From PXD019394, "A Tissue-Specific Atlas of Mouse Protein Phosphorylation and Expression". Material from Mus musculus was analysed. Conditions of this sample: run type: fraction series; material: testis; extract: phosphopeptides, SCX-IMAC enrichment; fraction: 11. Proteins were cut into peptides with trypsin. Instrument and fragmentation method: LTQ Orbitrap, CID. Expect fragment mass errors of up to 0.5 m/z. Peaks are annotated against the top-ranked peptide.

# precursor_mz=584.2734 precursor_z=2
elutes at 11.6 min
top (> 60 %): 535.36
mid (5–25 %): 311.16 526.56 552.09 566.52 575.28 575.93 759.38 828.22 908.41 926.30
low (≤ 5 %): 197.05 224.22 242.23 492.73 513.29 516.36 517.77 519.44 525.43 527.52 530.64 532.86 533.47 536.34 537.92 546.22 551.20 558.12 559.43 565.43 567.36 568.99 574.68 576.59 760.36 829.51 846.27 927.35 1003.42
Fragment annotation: 533.47 y5 | 759.38 y7 +PE | 926.30 y8 +S[Phospho] | 242.23 b2 +LK | 828.22 y8-H3PO4 | 908.41 y8-H2O | 224.22 b2-H2O | 311.16 b3-H3PO4 | 1003.42 b9-H2O | 535.36 parent-H3PO4(2+) | 575.28 parent-H2O(2+) | 760.36 y7 iso1 | 927.35 y8 iso1
Sequence: LKS[Phospho]PENGNTK
Confidence: 90%
Elemental formula: C45H79N14O20P
Precursor mass error: -0.9 ppm
Matched intensity: 63%
Bond coverage: 3 of 9
Protein: Tudor domain-containing protein 1 (Tdrd1, Q99MV1)
Protein's organism: Mus musculus